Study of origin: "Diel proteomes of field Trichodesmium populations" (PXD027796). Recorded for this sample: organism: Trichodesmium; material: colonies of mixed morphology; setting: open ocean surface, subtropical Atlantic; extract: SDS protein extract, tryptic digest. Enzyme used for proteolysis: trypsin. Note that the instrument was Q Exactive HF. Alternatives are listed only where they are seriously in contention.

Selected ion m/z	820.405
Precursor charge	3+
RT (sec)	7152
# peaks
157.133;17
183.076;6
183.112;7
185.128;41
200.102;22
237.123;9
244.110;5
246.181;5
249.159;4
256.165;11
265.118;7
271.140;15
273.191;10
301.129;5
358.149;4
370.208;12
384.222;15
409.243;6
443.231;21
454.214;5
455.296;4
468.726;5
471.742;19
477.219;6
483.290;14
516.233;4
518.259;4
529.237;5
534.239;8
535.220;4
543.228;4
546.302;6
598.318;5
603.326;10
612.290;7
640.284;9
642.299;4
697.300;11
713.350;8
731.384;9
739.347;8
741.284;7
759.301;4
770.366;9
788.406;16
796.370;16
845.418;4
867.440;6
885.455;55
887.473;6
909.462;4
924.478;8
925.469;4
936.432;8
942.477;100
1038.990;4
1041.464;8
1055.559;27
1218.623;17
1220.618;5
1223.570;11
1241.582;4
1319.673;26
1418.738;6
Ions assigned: 246.181 -> y2 +VK, 409.243 -> y3 +Y, 546.302 -> y4 +H, 603.326 -> y5 +G, 731.384 -> y7 +GA, 788.406 -> y8 +G, 885.455 -> y9 +P, 443.231 -> y9^2, 942.477 -> y10 +G, 471.742 -> y10^2, 1055.559 -> y11 +I, 1218.623 -> y12 +Y, 1319.673 -> y13 +T, 1418.738 -> y14 +V, 845.418 -> y16^2 +PC[+71.0371], 185.128 -> b2 +IA, 256.165 -> b3 +A, 384.222 -> b4 +Q, 483.290 -> b5 +V, 598.318 -> b6 +D, 713.350 -> b7 +D, 770.366 -> b8 +G, 1041.464 -> b10 +PC[+71.0371], 1241.582 -> b12 +VT, 1223.570 -> b12-H2O, 157.133 -> a2, 455.296 -> a5, 200.102 -> AQ internal, 237.123 -> TY-CO internal, 265.118 -> TY internal, 271.140 -> AAQ internal, 301.129 -> HY internal, 358.149 -> GHY internal, 370.208 -> AAQV internal, 477.219 -> PGGAGH internal
Top hit: IAAQVDDGPC[+71.0371]VTYIGPGGAGHYVK (75%) / none of these (25%)
Neutral mass: 2458.193 Da